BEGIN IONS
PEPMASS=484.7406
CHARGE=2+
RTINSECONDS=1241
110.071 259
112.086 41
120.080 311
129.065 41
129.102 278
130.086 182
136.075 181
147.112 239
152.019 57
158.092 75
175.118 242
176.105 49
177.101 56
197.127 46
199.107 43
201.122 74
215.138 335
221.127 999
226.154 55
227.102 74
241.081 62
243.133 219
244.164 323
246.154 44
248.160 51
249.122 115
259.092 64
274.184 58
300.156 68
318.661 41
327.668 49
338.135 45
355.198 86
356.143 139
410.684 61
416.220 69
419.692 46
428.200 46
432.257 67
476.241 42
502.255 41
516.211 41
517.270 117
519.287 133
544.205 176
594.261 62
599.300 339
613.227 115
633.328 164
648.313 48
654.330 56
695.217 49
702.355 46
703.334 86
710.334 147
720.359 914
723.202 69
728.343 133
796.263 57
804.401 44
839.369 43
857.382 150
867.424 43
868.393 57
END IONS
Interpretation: TFSNSSGLR
Estimated confidence: 99%
Modifications: none
Theoretical neutral mass: 967.4723 Da
Error: -5.8 ppm
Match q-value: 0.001
Taxon: Homo sapiens
Order not fixed by the main ion series: S6-L8
Ion assignments: 112.086 (imm. R-NH3); 120.080 (imm. F); 158.092 (y1-NH3); 175.118 (y1); 221.127 (a2); 249.122 (b2); 432.257 (y4); 502.255 (y5-NH3); 519.287 (y5); 633.328 (y6); 702.355 (y7-H2O); 703.334 (y7-NH3); 720.359 (y7); 867.424 (y8)

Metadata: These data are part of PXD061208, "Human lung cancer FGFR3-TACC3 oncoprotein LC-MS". Species of origin: Homo sapiens. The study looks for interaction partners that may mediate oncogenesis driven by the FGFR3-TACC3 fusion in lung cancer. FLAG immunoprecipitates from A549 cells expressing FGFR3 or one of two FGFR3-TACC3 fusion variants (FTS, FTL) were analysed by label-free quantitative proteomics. Recorded for this sample: strain: A549; material: cell lysate immunoprecipitate; genotype: FGFR3 overexpression; extract: anti-FLAG immunoprecipitation. The enzyme used for digestion was trypsin. The instrument was Orbitrap Exploris 480, and the fragmentation method was HCD.